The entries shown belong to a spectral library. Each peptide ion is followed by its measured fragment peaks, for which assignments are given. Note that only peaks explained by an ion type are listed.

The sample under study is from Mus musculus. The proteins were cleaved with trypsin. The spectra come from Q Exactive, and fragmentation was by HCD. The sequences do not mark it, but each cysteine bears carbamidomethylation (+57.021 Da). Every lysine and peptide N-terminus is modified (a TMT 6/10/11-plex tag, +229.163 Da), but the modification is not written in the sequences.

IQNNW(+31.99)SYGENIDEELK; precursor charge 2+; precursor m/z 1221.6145
136.076 : 2 = imm(Y); 230.170 : 100 = whole tag; 315.259 : 20 = a1; 343.254 : 26 = b1; 359.249 : 2 = y1-NH3; 374.119 : 2 = internal DEE; 376.276 : 34 = y1; 443.316 : 3 = a2; 471.313 : 16 = b2; 489.360 : 21 = y2;
557.361 : 3 = a3; 585.355 : 6 = b3; 600.393 : 2 = y3-H2O; 618.402 : 9 = y3; 671.402 : 2 = a4; 699.397 : 8 = b4; 729.433 : 6 = y4-H2O; 747.444 : 18 = y4; 862.471 : 7 = y5; 889.469 : 3 = a5;
890.476 : 3 = a5 isotope; 917.468 : 5 = b5; 975.551 : 2 = y6; 976.500 : 2 = a6; 1004.502 : 4 = b6; 1089.600 : 3 = y7; 1090.600 : 3 = y7 isotope; 1139.565 : 2 = a7; 1167.561 : 2 = b7; 1168.561 : 2 = b7 isotope;
1213.104 : 2 = p-NH3++; 1275.666 : 3 = y9; 1353.625 : 2 = b9; 1354.630 : 2 = b9 isotope; 1467.656 : 1 = b10
Match probability: 0.90